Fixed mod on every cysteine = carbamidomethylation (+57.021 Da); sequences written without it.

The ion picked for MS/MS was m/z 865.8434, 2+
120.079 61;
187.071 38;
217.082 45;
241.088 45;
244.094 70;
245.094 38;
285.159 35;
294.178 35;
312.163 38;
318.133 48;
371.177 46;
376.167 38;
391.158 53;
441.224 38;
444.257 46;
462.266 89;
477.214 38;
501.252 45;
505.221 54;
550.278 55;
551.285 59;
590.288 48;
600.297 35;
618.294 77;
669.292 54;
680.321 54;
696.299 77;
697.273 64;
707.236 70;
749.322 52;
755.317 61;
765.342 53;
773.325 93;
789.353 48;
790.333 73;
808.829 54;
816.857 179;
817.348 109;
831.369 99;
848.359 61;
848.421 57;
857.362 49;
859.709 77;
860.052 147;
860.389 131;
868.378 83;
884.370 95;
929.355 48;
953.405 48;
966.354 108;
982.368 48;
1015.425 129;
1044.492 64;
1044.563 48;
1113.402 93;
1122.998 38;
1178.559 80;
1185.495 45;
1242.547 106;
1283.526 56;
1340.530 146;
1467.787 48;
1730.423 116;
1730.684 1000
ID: DAGFGGLMSTAS[Phospho]DM[Oxidation]FK [95%]
Modified residues: phosphorylation on S12 and oxidation on M14 | Molecular formula: C70H108N17O28PS2 | Calculated mass: 1729.6729 Da | Precursor mass error: -0.4 ppm | Matched intensity: 45% | Bond coverage: 8 of 15 | Neutral mass: 1729.672 Da | Order taken from the database: D1-A2, G6-L7, S9-D13, F15-K16
Marked peaks: 120.079 -> imm(F); 187.071 -> b2; 244.094 -> b3; 294.178 -> y2; 391.158 -> b4; 441.224 -> y3; 618.294 -> b7; 696.299 -> y6-98; 749.322 -> b8; 816.857 -> precursor-98^2; 884.370 -> y8-98; 982.368 -> y8; 1015.425 -> y9-98; 1113.402 -> y9; 1242.547 -> y12-98; 1283.526 -> y11; 1340.530 -> y12; 1730.684 -> precursor

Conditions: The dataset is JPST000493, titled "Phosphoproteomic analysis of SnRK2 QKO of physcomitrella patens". Phosphopeptide analysis by LC-MS/MS on a TripleTOF 5600; identification with Mascot and label-free quantification with Skyline. Sample details: organism: Physcomitrella patens. The protease here was trypsin. Instrument | TripleTOF 5600.